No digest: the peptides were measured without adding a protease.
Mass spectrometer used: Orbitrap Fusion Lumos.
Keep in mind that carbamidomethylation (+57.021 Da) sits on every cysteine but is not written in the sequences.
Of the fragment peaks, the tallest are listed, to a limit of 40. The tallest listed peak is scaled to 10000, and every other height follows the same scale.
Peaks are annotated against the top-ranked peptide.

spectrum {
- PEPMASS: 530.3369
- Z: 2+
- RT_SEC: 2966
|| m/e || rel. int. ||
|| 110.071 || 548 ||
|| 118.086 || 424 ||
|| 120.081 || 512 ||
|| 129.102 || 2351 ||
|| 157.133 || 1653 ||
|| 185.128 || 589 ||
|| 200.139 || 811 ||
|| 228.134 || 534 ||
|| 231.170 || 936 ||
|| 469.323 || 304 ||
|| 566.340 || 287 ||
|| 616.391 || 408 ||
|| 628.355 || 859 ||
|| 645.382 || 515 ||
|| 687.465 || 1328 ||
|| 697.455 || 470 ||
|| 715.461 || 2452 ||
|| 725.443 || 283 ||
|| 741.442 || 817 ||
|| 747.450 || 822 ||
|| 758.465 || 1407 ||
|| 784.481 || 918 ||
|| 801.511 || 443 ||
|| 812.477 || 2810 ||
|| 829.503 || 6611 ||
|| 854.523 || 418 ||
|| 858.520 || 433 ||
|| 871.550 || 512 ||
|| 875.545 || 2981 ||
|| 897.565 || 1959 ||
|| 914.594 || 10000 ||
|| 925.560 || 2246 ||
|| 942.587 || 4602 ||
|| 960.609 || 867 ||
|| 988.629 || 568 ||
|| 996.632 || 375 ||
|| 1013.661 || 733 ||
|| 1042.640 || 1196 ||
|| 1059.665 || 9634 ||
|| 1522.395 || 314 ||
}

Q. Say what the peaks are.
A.
- y1 +V, 118.086
- y2 +L, 231.170
- y6, 747.450
- y7 +K, 875.545
- y8 +L, 988.629
- b2 +AL, 185.128
- b4 +KR, 469.323
- b5 +F, 616.391
- b6 +V, 715.461
- b7 +N, 829.503
- b8 +L, 942.587
- y7-17, 858.520
- b6-18, 697.455
- b7-17, 812.477
- b8-17, 925.560
- a2, 157.133
- a6, 687.465
- a7, 801.511
- a8, 914.594
- p, 1059.665
- int(NL-28), 200.139
- int(NL), 228.134
- imm. F, 120.081

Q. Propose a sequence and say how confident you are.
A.
  ALKRFVNLV | confident, 99%